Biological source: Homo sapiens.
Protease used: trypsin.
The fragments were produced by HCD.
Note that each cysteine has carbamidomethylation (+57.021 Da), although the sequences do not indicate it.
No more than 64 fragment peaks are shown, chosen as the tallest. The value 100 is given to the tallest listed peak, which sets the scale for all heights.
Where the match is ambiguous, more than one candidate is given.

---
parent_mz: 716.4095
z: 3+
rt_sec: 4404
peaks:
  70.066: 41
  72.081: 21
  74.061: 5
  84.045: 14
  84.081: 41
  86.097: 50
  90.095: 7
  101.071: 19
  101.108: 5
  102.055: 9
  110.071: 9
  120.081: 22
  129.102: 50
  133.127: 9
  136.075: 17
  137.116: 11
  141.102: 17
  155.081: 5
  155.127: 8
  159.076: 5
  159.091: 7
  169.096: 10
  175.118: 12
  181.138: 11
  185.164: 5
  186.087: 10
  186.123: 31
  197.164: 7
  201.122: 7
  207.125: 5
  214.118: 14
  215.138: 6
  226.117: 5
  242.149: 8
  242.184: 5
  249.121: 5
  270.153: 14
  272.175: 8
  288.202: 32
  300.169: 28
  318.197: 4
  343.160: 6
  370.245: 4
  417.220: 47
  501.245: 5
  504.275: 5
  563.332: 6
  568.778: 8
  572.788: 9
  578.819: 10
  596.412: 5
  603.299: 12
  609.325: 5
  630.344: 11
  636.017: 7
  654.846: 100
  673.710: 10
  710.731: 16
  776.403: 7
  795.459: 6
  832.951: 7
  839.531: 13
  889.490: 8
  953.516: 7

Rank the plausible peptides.
KLQLIKDYREKVESELR (0.99)

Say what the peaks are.
y(1) (175.118), y(2) (288.202), y(4) (504.275), y(10)++ (654.846), y(12)++ (776.403), y(13)++ (832.951), y(14)++ (889.490), y(15)++ (953.516), y(15)+++ (636.017), y(16)+++ (673.710), b(2) (242.184), b(3) (370.245), b(5) (596.412), b(7) (839.531), a(1) (101.108), parent-NH3+++ (710.731), Imm-V (72.081), Imm-E-H2O (84.045), Imm-K-NH3 (84.081), Imm-L/I (86.097), Imm-Q (101.071), Imm-E (102.055), Imm-Y (136.075)